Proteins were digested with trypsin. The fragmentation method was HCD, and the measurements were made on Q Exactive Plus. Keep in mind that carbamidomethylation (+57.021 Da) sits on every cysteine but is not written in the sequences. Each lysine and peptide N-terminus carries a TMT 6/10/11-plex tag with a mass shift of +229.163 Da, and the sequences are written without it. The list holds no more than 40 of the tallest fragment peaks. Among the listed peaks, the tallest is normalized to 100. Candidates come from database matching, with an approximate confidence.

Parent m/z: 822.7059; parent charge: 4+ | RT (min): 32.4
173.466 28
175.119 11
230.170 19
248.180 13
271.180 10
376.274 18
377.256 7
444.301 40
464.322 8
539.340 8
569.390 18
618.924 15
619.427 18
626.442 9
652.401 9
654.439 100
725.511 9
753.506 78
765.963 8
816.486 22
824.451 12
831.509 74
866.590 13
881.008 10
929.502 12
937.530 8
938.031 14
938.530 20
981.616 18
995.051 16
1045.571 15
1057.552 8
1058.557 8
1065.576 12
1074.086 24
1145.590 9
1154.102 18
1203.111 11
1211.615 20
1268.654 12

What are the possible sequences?
TLPIVLDCGTNNETNLKDPLYLGLR, probability 0.99

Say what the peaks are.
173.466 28 unknown
175.119 11 y1
230.170 19 tag ion
248.180 13 unknown
271.180 10 unknown
376.274 18 unknown
377.256 7 unknown
444.301 40 b2
464.322 8 unknown
539.340 8 unknown
569.390 18 unknown
618.924 15 unknown
619.427 18 unknown
626.442 9 a4
652.401 9 y9++
654.439 100 b4
725.511 9 a5
753.506 78 b5
765.963 8 y11++
816.486 22 y12++
824.451 12 unknown
831.509 74 y7
866.590 13 b6
881.008 10 y13++
929.502 12 y8-NH3
937.530 8 unknown
938.031 14 y14++
938.530 20 y14++ isotope
981.616 18 b7
995.051 16 y15++
1045.571 15 y16++
1057.552 8 unknown
1058.557 8 unknown
1065.576 12 y17-NH3++
1074.086 24 y17++
1145.590 9 y18-NH3++
1154.102 18 y18++
1203.111 11 y19-NH3++
1211.615 20 y19++
1268.654 12 unknown

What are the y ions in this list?
y1, y7, y9, y11, y12, y13, y14, y15, y16, y17, y18 and y19.

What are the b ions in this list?
b2, b4, b5, b6 and b7.